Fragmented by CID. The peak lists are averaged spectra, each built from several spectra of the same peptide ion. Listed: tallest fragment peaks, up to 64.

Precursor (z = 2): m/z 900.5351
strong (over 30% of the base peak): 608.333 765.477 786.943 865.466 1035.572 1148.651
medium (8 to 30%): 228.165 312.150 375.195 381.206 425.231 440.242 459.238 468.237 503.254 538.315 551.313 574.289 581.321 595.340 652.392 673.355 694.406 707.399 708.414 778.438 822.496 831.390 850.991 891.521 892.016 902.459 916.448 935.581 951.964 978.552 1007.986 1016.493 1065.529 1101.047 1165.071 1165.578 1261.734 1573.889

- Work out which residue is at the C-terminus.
  K (lysine).

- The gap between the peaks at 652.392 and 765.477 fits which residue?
  Spacing 113.085 -> leucine or isoleucine (L/I), residue mass 113.084.

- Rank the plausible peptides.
  VKPDVILGLSAVGGLFSK
Confidence: 99%
Alternatives: -

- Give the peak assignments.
  b2	228.165
int PDV	312.150
int GGLF	375.195
y3	381.206
int PDVI	425.231
b4	440.242
b11-H2O 2+	538.315
y5	551.313
int PDVILG	595.340
y6	608.333
b6	652.392
y7	707.399
b7	765.477
y8	778.438
y16 2+	786.943
b8	822.496
y17 2+	850.991
y9	865.466
precursor-H2O 2+	891.521
precursor-NH3 2+	892.016
b9	935.581
y10	978.552
y11	1035.572
y12	1148.651
y13	1261.734

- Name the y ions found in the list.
  y3, y5, y6, y7, y8, y9, y10, y11, y12, y13, y16 and y17.

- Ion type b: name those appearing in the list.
  b2, b4, b6, b7, b8 and b9.

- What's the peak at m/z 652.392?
  m/z 652.392 corresponds to b6, i.e. the first 6 residues (VKPDVI), charge 1+.